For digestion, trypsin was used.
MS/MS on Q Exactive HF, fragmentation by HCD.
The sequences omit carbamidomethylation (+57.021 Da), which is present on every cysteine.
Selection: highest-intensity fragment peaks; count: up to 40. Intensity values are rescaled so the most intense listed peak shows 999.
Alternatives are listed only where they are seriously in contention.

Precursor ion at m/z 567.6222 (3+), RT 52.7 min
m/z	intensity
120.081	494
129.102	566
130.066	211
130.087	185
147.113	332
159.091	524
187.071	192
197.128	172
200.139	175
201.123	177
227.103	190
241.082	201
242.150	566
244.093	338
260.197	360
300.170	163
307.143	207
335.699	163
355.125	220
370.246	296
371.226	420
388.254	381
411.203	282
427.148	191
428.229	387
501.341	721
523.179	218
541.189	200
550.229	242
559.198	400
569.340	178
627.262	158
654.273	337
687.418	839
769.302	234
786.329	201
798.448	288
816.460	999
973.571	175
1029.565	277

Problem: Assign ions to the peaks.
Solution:
129.10: y1-H2O
130.09: y1-NH3
147.11: y1
159.09: imm. W
187.07: b2
242.15: int. LQ
244.09: int. EN
260.20: y2
300.17: int. WL
335.70: y5-NH3^2
370.25: y3-H2O
371.23: y3-NH3
388.25: y3
427.15: b4-H2O
428.23: int. WLQ
501.34: y4
541.19: b5-H2O
559.20: b5
654.27: b6-H2O
687.42: y5
769.30: b8-NH3
786.33: b8
798.45: y6-H2O
816.46: y6
1029.57: y9

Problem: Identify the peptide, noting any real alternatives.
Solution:
1) EGEENIGGVEWLQIK: 0.99

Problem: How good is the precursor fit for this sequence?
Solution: Calculated m/z 567.6212 implies an error of +1.8 ppm.